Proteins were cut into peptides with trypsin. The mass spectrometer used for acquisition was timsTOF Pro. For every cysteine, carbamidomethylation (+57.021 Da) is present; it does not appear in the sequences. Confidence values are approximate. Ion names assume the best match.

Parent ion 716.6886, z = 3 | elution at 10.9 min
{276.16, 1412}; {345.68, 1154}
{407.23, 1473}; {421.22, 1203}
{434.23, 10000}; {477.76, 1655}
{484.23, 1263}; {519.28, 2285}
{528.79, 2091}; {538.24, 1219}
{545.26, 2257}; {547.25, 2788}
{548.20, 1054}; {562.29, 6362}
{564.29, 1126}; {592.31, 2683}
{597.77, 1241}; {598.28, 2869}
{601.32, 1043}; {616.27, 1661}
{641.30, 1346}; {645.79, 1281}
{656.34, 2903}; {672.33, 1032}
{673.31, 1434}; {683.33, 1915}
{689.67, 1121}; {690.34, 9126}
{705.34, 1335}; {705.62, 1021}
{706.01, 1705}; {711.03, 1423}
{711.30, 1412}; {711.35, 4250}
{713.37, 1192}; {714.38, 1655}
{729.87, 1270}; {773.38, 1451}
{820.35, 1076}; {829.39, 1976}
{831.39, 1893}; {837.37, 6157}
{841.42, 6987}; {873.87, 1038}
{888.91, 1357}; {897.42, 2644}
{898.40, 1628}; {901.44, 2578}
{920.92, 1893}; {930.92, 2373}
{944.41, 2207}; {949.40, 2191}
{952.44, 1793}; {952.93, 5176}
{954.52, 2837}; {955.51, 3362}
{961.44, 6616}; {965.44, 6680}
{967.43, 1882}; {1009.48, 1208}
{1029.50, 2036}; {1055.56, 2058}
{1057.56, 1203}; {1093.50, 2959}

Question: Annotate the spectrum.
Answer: 276.16 [y2+] | 434.23 [y4+] | 562.29 [y5+] | 690.34 [y6+] | 345.68 [y6++] | 837.37 [y7+] | 965.44 [y8+] | 1093.50 [y9+] | 547.25 [y9++] | 597.77 [y10++] | 897.42 [y15++] | 961.44 [y16++] | 641.30 [y16+++] | 713.37 [b6+] | 841.42 [b7+] | 421.22 [b7++] | 954.52 [b8+] | 477.76 [b8++] | 1055.56 [b9+] | 592.31 [b10++] | 656.34 [b11++] | 729.87 [b12++] | 545.26 [y5-NH3+] | 672.33 [y6-H2O+] | 673.31 [y6-NH3+] | 773.38 [y7-CH4SO+] | 820.35 [y7-NH3+] | 901.44 [y8-CH4SO+] | 1029.50 [y9-CH4SO+] | 538.24 [y9-H2O++] | 645.79 [y11-NH3++] | 831.39 [y14-NH3++] | 888.91 [y15-NH3++] | 952.44 [y16-H2O++] | 952.93 [y16-NH3++] | 1009.48 [y17-NH3++] | 519.28 [b9-H2O++] | 711.03 [precursor-NH3+++]

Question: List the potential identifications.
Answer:
1. LLQDKDQLTQQM[Oxidation]QQGTTR 99%